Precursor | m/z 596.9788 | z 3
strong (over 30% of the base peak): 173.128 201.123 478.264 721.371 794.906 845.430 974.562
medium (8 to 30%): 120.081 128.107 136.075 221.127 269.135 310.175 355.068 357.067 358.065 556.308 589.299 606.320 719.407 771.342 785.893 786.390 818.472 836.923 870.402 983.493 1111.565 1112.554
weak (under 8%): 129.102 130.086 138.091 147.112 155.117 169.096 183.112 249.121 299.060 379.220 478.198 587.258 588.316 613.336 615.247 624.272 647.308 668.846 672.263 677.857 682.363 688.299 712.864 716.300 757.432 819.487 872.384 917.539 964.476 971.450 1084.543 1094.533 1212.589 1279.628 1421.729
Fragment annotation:
y1 +K	147.112
y2 +Y	310.175
y4 +PA	478.264
y5 +Q	606.320
y6 +I	719.407
y7 +V	818.472
y8 +V	917.539
y9 +G	974.562
y10 2+ +H	556.308
y11 2+ +N	613.336
y12 2+ +E	677.857
y13 2+ +S	721.371
y14 2+ +F	794.906
y15 2+ +T	845.430
b2 +VT	201.123
b8	872.384
b9 +V	971.450
y1-H2O	129.102
y1-NH3	130.086
y5-NH3	589.299
y12-H2O 2+	668.846
y13-NH3 2+	712.864
y14-H2O 2+	785.893
y14-NH3 2+	786.390
y15-NH3 2+	836.923
b2-H2O	183.112
a2	173.128
int(PA)	169.096
int(TF-CO)	221.127
int(TF)	249.121
Imm-F	120.081
Imm-Y	136.075
Candidates:
1. VTFSENHGVVIQPAYK, probability 0.99
Modifications: none; Elemental formula: C82H125N21O24; Error: -3.4 ppm; Cleavages seen: 14 of 15; From protein: OX-2 membrane glycoprotein (CD200, P41217); Organism: Homo sapiens; Measured neutral mass: 1787.915 Da; Order not fixed by the main ion series: P13-A14

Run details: organism=Homo sapiens. Which fragmentation method? HCD.